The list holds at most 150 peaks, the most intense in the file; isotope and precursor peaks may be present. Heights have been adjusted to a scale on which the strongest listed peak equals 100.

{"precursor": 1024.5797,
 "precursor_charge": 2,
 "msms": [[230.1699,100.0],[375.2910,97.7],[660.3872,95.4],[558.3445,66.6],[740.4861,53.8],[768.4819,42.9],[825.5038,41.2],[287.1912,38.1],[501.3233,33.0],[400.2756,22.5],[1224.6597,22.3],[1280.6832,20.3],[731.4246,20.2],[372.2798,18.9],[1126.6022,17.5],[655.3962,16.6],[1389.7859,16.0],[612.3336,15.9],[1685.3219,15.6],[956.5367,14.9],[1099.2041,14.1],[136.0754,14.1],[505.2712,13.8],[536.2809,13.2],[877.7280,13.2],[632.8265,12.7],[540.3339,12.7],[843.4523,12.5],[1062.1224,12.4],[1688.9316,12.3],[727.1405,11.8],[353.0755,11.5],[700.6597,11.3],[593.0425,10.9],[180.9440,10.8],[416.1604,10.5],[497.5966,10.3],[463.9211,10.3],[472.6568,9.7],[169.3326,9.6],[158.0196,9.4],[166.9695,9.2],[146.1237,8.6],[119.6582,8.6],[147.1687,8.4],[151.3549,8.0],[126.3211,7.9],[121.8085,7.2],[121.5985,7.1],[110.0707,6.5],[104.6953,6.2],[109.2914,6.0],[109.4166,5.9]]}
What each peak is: 1126.6022 y10; 612.3336 y11²⁺ +P; 1280.6832 y12 +G; 287.1912 b1 +(tmt)-G; 400.2756 b2 +L; 501.3233 b3 +T; 558.3445 b4 +G; 655.3962 b5 +P; 768.4819 b6 +I; 825.5038 b7 +G; 540.3339 b4-H2O; 372.2798 a2; 740.4861 a6; 230.1699 tag ion
Rank 1: (tmt)-GLTGPIGPPGPAGANGEK(tmt)
Certainty: probable
Competing matches: none
Elemental formula: C85[13C]8H152N22[15N]2O27 | Precursor mass error: -0.9 ppm | Explained intensity: 45% | Bond coverage: 8 of 17 | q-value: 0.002 | Protein match: Collagen alpha-1(II) chain (Col2a1, P28481) | Location: 786-803 | Protein's organism: Mus musculus | Precursor neutral mass: 2047.145 Da

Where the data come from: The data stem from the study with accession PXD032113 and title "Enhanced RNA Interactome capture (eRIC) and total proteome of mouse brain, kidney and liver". Organism of origin: Mus musculus. Recorded for this sample: strain: C57BL/6J; genotype: wild type. Cleaved with trypsin. These spectra were measured on Orbitrap Fusion Lumos.